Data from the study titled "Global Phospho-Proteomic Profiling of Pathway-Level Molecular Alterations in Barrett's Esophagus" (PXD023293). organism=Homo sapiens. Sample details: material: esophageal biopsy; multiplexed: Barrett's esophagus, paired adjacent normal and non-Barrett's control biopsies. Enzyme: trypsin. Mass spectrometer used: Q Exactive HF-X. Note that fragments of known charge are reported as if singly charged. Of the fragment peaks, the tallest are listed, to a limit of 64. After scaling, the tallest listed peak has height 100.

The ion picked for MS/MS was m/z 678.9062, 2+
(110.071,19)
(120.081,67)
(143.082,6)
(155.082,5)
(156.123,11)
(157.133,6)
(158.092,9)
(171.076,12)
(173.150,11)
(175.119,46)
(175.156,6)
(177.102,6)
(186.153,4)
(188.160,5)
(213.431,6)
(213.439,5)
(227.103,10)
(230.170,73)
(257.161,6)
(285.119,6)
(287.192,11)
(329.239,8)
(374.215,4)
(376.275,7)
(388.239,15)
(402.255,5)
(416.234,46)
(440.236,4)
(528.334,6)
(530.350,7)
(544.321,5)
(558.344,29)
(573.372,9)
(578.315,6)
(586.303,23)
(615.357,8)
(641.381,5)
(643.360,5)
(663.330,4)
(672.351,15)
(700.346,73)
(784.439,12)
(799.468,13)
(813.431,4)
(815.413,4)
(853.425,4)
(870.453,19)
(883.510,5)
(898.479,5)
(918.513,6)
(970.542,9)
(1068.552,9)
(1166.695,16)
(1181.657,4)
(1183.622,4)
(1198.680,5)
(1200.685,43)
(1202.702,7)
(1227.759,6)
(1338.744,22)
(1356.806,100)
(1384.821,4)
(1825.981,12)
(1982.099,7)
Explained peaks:
mz,ion
175.119,y1
573.372,y5
287.192,y5++
799.468,y7
1227.759,y9
558.344,b3
784.439,b5
883.510,b6
970.542,b7
158.092,y1-NH3
257.161,y2-NH3
530.350,a3
1356.806,precursor
230.170,whole tag
Best match: (ac)-SAK(tmt)PEVSLVR
Estimated probability: 0.99
Monoisotopic mass: 1355.7976 Da
Intensity explained: 36%
Cleavages seen: 6 of 9
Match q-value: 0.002